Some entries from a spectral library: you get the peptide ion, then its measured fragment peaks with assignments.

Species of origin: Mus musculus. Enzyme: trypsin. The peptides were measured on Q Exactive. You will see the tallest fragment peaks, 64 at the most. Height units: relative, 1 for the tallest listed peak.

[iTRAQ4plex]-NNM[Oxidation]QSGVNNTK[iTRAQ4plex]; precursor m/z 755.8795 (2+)
109.3864	0.15
110.0715	0.47
145.0498	0.15
145.1089	0.60 tag ion
145.1135	0.54
162.1355	0.13
175.1191	0.20
188.1135	0.15
259.1525	0.61 b1
291.2149	0.93 y1
345.2019	0.27 a2
373.1975	0.44 b2
392.2626	0.67 y2
456.2336	0.74 b3-64
466.2411	0.15
473.2600	0.17
506.3057	0.47 y3
584.2924	0.18 b4-64
620.3478	0.82 y4
661.3619	0.17
715.3693	0.16
715.8732	0.17
723.8806	1.00 precursor-64^2+
776.4391	0.48 y6
863.4678	0.67 y7
974.5019	0.16 y8-17
1060.0348	0.21
1285.6339	0.20
1302.6500	0.27
Certainty: 99%

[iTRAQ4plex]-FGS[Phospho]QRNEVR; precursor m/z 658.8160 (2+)
112.0872	0.15 R-17 immonium
113.0714	0.02
130.0975	0.02
145.1088	0.11 tag ion
145.1137	0.03
157.1082	0.05 y1-18
158.0925	0.06 y1-17
175.1190	0.56 y1
175.1263	0.03
244.0923	0.02 internal NE
257.1605	0.02 y2-17
264.1828	0.02 a1
274.1874	0.66 y2
292.1776	0.06 b1
418.2218	0.07 b3-98
435.7308	0.02 y7-98^2+
459.2384	0.02
464.2416	0.02 y8-98^2+
473.2395	0.05 b7-98^2+
482.2421	0.06
500.2469	0.03 y4-17
508.7725	0.02
517.2722	0.07 y4
531.2830	0.02
531.7775	0.05
537.7769	0.02
549.2701	0.12
558.2720	0.02
579.8107	0.17
586.3110	0.02
588.8153	0.17
592.8046	0.02
594.8214	0.07
600.8162	0.07
601.3135	0.44
609.3282	0.06
609.8261	1.00 precursor-98^2+
618.8319	0.19
656.3490	0.02 y5-17
816.4180	0.03 b6-98
824.3499	0.02
836.3992	0.02
853.4238	0.07
871.4533	0.02
885.4498	0.03
900.4373	0.02
910.4498	0.10
917.4706	0.19
918.4619	0.07
927.4662	0.02 y8-98
928.4444	0.06
935.4765	0.02
945.4652	0.25 b7-98
947.4509	0.02
963.4733	0.03
1014.5079	0.08
1016.5376	0.03
1032.5237	0.09
1044.5260	0.06 b8-98
1057.5188	0.27
1062.5450	0.07
1074.5392	0.08
1079.5713	0.07
1102.5341	0.02
Certainty: 99%

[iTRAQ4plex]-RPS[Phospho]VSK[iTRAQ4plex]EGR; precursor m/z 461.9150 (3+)
112.0872	0.10 R-17 immonium
113.0712	0.05
138.0662	0.06
157.1084	0.02 y1-18
158.0925	0.04 y1-17
175.1190	0.09 y1
198.1067	0.23
200.1109	0.18
201.1143	0.25
215.1137	0.03 y2-17
232.1404	0.30 y2
234.1466	0.04 b3-98^2+
259.1880	0.02
269.6826	0.02
284.1843	0.06
301.2124	0.03 b1
359.0283	0.05
360.7101	0.04 y5^2+
361.1830	0.02 y3
377.2243	0.03
381.2233	0.02
409.2469	0.06
410.2443	0.06 y6^2+
415.2512	0.10
417.5794	0.02
419.9258	0.02
423.2530	0.09
423.5828	0.34
428.5902	0.02
428.9246	0.09
429.2580	1.00 precursor-98^3+
434.9285	0.03
435.2614	0.41
444.7550	0.05 y7-98^2+
449.2980	0.02
449.7472	0.03
458.7524	0.22
467.2854	0.04 b3-98
484.2759	0.02
493.2814	0.15 y8-98^2+
502.2866	0.10
513.8194	0.05
519.3040	0.02
522.8246	0.02
527.8167	0.07 b7-98^2+
536.8223	0.05
554.3087	0.02
556.3276	0.04 b8-98^2+
556.8223	0.02
562.3270	0.02
562.8193	0.10
564.8437	0.04
565.3336	0.08
571.3319	0.22
573.8458	0.05
580.3372	0.06
585.3286	0.04
585.8313	0.06
685.3660	0.02
720.4124	0.03 y5
841.4518	0.05
888.5026	0.02 y7-98
916.4971	0.10
985.5539	0.02 y8-98
Certainty: 99%